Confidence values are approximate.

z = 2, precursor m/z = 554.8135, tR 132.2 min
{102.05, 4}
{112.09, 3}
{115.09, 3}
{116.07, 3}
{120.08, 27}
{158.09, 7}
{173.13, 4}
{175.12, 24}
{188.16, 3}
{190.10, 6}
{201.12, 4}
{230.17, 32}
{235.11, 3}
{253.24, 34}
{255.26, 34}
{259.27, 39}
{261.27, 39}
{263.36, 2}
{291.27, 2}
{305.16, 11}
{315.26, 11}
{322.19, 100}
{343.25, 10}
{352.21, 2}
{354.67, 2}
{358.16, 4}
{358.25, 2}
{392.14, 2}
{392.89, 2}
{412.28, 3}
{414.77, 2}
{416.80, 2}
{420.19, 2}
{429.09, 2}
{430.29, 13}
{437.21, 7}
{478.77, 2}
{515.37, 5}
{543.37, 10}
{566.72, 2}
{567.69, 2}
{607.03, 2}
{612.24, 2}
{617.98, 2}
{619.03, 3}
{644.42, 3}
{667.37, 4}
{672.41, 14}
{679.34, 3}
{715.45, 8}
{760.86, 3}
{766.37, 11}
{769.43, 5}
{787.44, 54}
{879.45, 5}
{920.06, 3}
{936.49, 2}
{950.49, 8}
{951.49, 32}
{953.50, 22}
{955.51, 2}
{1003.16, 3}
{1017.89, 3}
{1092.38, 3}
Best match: [+229.1629]-ISLEDFR
Estimated confidence: 0.98
Modified residues: a TMT 6/10/11-plex tag on the N-terminus; Molecular formula: C47[13C]4H82N11[15N]O15; Monoisotopic mass: 1107.6127 Da; Precursor mass error: -0.2 ppm; Share of listed intensity explained: 56%; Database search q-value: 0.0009; Neutral mass: 1107.612 Da; Residues the ladder does not order: none
Ion assignments:
m/z 102.05: immonium E
m/z 112.09: immonium R-17
m/z 120.08: immonium F
m/z 158.09: y1-17
m/z 173.13: int(SL-28)
m/z 175.12: y1
m/z 201.12: int(SL)
m/z 230.17: whole tag
m/z 305.16: y2-17
m/z 315.26: a1
m/z 322.19: y2
m/z 343.25: b1
m/z 358.16: int(LED)
m/z 392.14: int(EDF)
m/z 412.28: b2-18
m/z 420.19: y3-17
m/z 430.29: b2
m/z 437.21: y3
m/z 515.37: a3
m/z 543.37: b3
m/z 644.42: a4
m/z 672.41: b4
m/z 679.34: y5
m/z 766.37: y6
m/z 769.43: b5-18
m/z 787.44: b5

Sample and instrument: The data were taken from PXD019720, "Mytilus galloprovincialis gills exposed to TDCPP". The origin of the sample is Mytilus galloprovincialis. Experimental condition: run type: fraction series; material: gills; mixed conditions: control, solvent control (acetone) and TDCPP 10 µg/L at 7 and 28 days; extract: high pH reversed-phase peptide fraction; fraction: fraction 4. Digestion enzyme: trypsin. Measurements were performed with LTQ Orbitrap Elite as the instrument.